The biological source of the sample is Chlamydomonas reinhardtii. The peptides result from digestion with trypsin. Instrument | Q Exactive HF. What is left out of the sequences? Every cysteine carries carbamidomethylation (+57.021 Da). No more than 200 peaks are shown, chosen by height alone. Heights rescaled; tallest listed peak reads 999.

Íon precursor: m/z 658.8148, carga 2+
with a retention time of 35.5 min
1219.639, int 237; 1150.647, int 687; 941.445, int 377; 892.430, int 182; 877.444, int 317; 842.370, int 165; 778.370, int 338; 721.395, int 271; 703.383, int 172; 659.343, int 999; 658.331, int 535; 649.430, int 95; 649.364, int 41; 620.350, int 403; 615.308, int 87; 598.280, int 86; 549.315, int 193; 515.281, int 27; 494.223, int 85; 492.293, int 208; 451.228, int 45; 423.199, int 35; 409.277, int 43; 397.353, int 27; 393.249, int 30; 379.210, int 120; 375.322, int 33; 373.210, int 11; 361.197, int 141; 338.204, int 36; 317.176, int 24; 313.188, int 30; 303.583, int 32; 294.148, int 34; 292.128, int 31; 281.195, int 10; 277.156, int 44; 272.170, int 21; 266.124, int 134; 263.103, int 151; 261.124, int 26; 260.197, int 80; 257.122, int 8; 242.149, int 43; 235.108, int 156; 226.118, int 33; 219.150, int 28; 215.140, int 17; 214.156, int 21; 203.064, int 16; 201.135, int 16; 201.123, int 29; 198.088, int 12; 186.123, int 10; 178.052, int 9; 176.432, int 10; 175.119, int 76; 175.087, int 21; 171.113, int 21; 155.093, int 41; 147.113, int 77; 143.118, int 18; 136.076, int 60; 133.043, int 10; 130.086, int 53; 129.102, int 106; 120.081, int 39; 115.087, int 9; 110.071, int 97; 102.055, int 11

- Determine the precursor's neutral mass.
  In daltons, 1315.615, from (m/z − 1.00728) × 2.

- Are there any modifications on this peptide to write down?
  Yes, this peptide has oxidation on M10.

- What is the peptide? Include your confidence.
  DFIVANYAEM(+15.99)K (99%)

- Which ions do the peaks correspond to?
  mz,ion
147.113,y_1
294.148,y_2
494.223,y_4
842.370,y_7
941.445,y_8
263.103,b_2
129.102,y_1-H2O
130.086,y_1-NH3
778.370,y_7-CH4SO
877.444,y_8-CH4SO
235.108,a_2
102.055,imm. E
120.081,imm. F
136.076,imm. Y
Another precursor seems to contribute: HQLIGATVGSDNKLYIIK (3+), giving y_2 260.197, b_2 266.124, b_3 379.210, b_4 492.293, b_5 549.315, b_6 620.350, y_5 649.430, b_7 721.395, y_10 1150.647